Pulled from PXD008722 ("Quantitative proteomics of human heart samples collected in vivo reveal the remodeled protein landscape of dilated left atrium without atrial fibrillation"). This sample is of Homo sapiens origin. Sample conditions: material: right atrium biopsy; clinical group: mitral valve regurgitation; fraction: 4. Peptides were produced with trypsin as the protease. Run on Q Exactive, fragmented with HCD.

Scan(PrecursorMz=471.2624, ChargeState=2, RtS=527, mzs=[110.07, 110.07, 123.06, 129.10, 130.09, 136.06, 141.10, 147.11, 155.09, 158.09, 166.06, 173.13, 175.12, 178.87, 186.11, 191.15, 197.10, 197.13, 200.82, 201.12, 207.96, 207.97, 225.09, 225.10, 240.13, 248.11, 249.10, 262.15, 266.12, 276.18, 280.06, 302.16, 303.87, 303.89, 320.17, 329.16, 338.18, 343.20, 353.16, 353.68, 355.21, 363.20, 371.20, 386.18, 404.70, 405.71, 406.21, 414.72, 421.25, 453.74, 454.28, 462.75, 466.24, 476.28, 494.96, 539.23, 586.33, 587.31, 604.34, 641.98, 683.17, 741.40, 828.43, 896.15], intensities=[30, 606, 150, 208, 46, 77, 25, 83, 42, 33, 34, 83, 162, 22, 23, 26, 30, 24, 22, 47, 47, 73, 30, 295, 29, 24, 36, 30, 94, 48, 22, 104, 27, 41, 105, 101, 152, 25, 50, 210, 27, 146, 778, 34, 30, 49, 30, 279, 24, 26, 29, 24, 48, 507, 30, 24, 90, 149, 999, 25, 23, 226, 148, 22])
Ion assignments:
y1	175.12
y2	262.15
y3	363.20
y4	476.28
y5	604.34
y6	741.40
y6++	371.20
y7	828.43
y7++	414.72
b2	201.12
b3	338.18
b4	466.24
y1-NH3	158.09
y5-H2O	586.33
y5-NH3	587.31
y7-H2O++	405.71
y7-NH3++	406.21
b3-H2O	320.17
a2	173.13
precursor-NH3++	462.75
int(SH-CO)	197.10
int(SH)	225.10
int(HQ)	266.12
int(QIT)	343.20
int(SHQ)	353.16
imm. H	110.07
Proposed sequence: LSHQITSR, probability 99%
Modified residues: none
Molecular formula: C39H68N14O13
Share of listed intensity explained: 73%
Bonds covered: 7 of 7
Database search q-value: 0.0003
Source protein: Reticulon-2 (RTN2, O75298)
Location: 431-438
Protein's organism: Homo sapiens
Measured neutral mass: 940.510 Da